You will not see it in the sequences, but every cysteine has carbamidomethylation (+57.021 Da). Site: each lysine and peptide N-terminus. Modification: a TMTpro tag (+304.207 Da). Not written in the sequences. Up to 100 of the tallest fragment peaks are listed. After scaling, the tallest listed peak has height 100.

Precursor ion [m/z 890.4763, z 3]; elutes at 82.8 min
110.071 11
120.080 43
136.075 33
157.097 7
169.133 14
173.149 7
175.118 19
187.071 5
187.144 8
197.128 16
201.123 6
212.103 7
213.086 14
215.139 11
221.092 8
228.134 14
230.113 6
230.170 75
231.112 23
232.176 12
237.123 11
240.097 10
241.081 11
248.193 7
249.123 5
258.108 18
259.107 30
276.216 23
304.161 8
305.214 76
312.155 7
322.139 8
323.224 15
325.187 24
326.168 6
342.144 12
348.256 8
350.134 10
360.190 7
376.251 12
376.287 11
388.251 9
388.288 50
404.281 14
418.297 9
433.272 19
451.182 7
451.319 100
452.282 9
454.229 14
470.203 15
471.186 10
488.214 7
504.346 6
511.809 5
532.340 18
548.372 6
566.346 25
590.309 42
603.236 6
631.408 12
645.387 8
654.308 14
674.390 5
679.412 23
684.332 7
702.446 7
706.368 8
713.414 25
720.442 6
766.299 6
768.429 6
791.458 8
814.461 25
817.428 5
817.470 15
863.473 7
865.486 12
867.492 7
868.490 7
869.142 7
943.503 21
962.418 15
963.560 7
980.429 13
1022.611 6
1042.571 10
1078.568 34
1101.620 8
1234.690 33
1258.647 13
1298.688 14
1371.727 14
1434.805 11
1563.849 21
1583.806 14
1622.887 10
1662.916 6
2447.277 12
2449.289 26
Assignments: 120.080 = immonium F; 305.214 = cleaved tag; 326.168 = internal PDL; 451.319 = y1; 566.346 = y2; 590.309 = b3-CH4SO; 645.387 = internal DKP; 654.308 = b3; 713.414 = y3; 814.461 = y4; 869.142 = parent-CH4SO(3+); 943.503 = y5; 1022.611 = b4-CH4SO; 1042.571 = y6; 1234.690 = b6-CH4SO; 1258.647 = y8; 1298.688 = b6; 1371.727 = y9; 1434.805 = b8-CH4SO; 1563.849 = b9-CH4SO; 1583.806 = y11; 1662.916 = b10-CH4SO
Match: M(ox)SDKPDLSEVETFDK - confident, 99%
Modifications: oxidation on M1 | Molecular formula: C98[13C]21H192N20[15N]6O39S | Error: -0.6 ppm | Observed mass: 2668.407 Da | Order taken from the database: M1-D3, P5-D6, S8-E9

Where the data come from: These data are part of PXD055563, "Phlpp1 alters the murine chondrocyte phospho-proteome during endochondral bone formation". Taxon: Mus musculus. Conditions of this sample: material: chondrocytes; extract: total protein (unenriched); fraction: 09. The digest was prepared with trypsin. Acquisition instrument: Orbitrap Fusion Lumos.